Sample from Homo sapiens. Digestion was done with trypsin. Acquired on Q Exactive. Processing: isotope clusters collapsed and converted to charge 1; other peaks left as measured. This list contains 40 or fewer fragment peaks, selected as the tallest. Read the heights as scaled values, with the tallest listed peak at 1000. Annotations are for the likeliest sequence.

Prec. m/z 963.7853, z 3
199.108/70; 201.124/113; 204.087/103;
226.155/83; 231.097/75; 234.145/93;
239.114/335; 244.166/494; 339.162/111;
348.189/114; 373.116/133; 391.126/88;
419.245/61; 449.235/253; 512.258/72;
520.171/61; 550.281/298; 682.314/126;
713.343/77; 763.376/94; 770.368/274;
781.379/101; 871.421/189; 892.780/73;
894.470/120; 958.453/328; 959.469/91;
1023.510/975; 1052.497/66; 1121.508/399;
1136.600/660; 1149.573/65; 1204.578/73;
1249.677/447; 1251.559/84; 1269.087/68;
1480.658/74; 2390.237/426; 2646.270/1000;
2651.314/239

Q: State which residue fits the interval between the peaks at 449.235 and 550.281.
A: Between the peaks lies a gap of 101.046, matching threonine (T), for which the residue mass is 101.048.

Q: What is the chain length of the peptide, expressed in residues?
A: Residue count: 25.

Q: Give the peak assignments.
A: 234.15: y2; 348.19: y3; 449.24: y4; 550.28: y5; 713.34: y6; 770.37: y7; 871.42: y8; 958.45: y9; 1121.51: y10; 1480.66: y13; 682.31: b6; 781.38: b7; 894.47: b8; 1023.51: b9; 512.26: b9^2; 1136.60: b10; 1249.68: b11; 763.38: b7-18; 201.12: a2; 231.10: internal TE; 239.11: internal HT; 373.12: internal C[Carbamidomethyl]TE-18; 391.13: internal C[Carbamidomethyl]TE; 520.17: internal C[Carbamidomethyl]TEE

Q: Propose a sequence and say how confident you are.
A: {"DLSQHTVLEIIC[Carbamidomethyl]TEEYSTGYTTNSK": "99%"}